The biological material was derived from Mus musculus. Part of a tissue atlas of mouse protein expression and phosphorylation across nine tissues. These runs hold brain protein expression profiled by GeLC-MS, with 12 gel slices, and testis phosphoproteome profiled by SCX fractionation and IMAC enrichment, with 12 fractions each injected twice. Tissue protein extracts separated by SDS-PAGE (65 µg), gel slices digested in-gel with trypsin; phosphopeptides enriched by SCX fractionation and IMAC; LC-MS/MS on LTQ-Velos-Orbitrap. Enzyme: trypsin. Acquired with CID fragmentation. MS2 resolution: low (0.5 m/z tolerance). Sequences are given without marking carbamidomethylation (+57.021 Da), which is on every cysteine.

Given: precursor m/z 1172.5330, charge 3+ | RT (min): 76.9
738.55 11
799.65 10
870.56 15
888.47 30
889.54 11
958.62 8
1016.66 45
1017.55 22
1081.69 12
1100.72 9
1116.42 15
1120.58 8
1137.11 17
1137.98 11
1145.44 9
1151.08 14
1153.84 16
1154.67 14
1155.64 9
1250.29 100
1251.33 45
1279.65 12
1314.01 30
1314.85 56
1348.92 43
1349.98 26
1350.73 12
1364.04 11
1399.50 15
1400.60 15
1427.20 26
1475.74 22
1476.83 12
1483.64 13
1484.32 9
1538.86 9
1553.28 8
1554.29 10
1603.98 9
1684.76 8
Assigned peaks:
738.55	y13++
870.56	y8
888.47	b9
889.54	b9 isotope
1016.66	b10
1017.55	b10 isotope
1116.42	y10
1250.29	y21++
1279.65	y11
1314.01	y22++
1364.04	y23++
1399.50	y24++
1475.74	y13
1476.83	y13 isotope
1603.98	y14
1684.76	b30++
Peptide candidates:
1) AFDPDTAAVQPYQDQTYQPVYFVSESFSDAK at M+1 | 0.25
2) AFDPDTAAVQPYQDQ[Deamidated]TYQPVYFVSESFSDAK | 0.20
3) AFDPDTAAVQPYQ[Deamidated]DQTYQPVYFVSESFSDAK | 0.20
4) AFDPDTAAVQPYQDQTYQ[Deamidated]PVYFVSESFSDAK | 0.15